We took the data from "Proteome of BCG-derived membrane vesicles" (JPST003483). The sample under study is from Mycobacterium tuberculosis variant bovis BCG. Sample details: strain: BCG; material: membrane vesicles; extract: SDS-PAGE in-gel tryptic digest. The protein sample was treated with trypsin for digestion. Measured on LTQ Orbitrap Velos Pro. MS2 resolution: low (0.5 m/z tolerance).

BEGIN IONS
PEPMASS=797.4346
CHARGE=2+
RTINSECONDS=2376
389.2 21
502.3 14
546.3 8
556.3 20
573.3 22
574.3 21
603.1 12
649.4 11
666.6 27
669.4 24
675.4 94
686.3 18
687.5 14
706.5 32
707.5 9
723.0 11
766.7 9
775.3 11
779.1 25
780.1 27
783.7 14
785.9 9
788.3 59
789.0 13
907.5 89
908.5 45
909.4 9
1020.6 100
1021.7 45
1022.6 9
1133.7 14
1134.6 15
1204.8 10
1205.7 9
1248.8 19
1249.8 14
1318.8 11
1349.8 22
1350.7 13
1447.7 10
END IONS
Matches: {"MLTNLIN[Deamidated]SGFILEK": "65%", "MLTN[Deamidated]LINSGFILEK": "30%"}
Positional isomers that this scan does not fully resolve.
Taxon: Mycobacterium tuberculosis
Measured neutral mass: 1592.855 Da
Annotation under the best match: {"389.2": "y3", "502.3": "y4", "556.3": "b5-NH3", "573.3": "b5", "649.4": "y5", "669.4": "b6-NH3", "675.4": "y12(2+)", "686.3": "b6", "706.5": "y6", "707.5": "y6 isotope", "723.0": "y13-H2O(2+)", "788.3": "precursor-H2O(2+)", "908.5": "y8", "909.4": "y8 isotope", "1134.6": "y10", "1248.8": "y11", "1249.8": "y11 isotope", "1318.8": "b12", "1349.8": "y12", "1350.7": "y12 isotope", "1447.7": "b13"}